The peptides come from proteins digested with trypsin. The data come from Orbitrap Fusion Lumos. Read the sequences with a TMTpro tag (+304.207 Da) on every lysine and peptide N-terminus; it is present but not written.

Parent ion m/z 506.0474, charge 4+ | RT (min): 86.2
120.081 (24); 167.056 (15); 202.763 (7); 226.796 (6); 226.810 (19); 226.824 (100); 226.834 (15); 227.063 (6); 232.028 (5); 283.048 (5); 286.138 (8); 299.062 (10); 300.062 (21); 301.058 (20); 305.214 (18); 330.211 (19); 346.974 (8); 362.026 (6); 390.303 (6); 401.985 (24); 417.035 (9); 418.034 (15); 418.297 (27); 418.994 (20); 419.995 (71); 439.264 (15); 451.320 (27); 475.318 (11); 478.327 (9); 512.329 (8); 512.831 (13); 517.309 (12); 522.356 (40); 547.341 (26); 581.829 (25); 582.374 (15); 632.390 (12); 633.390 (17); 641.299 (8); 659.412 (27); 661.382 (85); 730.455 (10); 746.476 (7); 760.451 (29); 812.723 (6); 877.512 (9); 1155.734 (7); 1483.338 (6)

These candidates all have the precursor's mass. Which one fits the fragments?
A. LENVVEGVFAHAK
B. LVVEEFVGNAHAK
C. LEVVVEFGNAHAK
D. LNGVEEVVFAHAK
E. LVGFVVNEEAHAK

The answer is A. Per candidate, the matched b and y ions number 13 for A, 6 for B, 7 for C, 8 for D and 6 for E.

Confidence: 0.99
Fragment annotation: 451.32 -> y1, 522.36 -> y2, 659.41 -> y3, 330.21 -> y3 2+, 730.46 -> y4, 877.51 -> y5, 439.26 -> y5 2+, 517.31 -> y7 2+, 581.83 -> y8 2+, 418.30 -> b1, 547.34 -> b2, 661.38 -> b3, 760.45 -> b4, 390.30 -> a1, 633.39 -> a3, 286.14 -> int. VEG, 120.08 -> imm F, 305.21 -> tag ion